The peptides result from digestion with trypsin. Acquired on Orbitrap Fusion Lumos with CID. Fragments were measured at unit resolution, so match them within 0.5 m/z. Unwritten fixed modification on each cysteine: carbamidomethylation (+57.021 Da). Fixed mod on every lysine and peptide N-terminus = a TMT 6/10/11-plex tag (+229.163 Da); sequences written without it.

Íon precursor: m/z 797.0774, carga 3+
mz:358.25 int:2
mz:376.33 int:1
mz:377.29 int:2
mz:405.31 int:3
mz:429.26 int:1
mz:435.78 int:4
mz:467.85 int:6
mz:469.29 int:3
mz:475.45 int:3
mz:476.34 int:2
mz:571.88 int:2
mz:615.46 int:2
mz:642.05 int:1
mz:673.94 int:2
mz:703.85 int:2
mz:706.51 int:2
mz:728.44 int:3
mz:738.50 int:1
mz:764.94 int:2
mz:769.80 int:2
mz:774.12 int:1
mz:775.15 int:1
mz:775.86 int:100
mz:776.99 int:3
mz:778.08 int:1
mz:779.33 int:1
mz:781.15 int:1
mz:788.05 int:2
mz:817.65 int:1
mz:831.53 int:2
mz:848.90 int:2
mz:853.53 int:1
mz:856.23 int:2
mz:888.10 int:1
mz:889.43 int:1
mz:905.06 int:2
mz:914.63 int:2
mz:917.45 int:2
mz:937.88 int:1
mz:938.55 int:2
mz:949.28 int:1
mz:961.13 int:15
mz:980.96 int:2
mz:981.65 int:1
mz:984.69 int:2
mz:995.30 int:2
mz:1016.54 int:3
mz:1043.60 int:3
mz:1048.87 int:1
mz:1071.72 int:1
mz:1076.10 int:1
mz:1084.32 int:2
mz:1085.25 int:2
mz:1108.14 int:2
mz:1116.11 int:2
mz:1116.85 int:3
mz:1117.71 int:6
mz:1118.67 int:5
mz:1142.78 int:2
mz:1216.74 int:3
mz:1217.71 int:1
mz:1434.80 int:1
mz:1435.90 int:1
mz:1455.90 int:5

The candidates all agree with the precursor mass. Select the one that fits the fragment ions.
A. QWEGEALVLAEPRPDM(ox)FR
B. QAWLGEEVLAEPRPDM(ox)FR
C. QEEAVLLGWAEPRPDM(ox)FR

Choice B, QAWLGEEVLAEPRPDM(ox)FR.

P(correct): 99%
Peak labels: 469.29 y3 | 467.85 y7++ | 1016.54 y17++ | 615.46 b3 | 728.44 b4 | 1043.60 b7 | 1455.90 b11 | 961.13 b15++ | 917.45 y7-NH3